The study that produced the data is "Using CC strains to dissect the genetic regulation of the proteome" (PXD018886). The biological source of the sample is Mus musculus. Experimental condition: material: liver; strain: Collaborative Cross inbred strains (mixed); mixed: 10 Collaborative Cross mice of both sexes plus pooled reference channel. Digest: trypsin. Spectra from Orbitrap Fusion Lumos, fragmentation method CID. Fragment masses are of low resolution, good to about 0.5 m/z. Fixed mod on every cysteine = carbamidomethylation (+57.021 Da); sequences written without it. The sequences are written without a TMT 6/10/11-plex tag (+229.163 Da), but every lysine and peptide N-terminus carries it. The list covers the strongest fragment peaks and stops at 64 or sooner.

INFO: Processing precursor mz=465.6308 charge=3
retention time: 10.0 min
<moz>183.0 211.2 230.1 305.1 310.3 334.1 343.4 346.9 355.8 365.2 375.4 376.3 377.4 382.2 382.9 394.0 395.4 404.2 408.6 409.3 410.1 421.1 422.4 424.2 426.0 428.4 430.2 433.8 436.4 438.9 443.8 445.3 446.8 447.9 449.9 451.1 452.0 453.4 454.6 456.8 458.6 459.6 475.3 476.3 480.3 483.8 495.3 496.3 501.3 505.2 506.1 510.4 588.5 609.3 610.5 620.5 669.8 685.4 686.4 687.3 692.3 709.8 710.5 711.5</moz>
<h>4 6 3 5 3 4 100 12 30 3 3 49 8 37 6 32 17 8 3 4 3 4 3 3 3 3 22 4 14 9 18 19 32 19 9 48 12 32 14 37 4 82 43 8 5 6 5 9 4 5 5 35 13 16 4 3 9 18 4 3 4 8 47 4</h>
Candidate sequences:
- HIETPLVK | very high
Calculated monoisotopic mass: 1393.8699 Da; Matched intensity: 54%; Bond coverage: 6 of 7; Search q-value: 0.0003; Protein: Phosphatidate phosphatase LPIN2 (Lpin2, Q99PI5); Residues: 117-124; Residues whose order the peaks leave open: H1-I2
Assigned peaks: y1 = 376.3 | y2 = 475.3 | y3 = 588.5 | y4 = 685.4 | y4^2+ = 343.4 | y5^2+ = 394.0 | b2 = 480.3 | b3 = 609.3 | b4 = 710.5 | b4^2+ = 355.8 | b5^2+ = 404.2 | b7^2+ = 510.4 | b4-18^2+ = 346.9 | b5-18^2+ = 395.4 | precursor-18^3+ = 459.6 | y1 13C = 377.4 | y2 13C = 476.3 | b3 13C = 610.5 | y4 13C = 686.4 | b4 13C = 711.5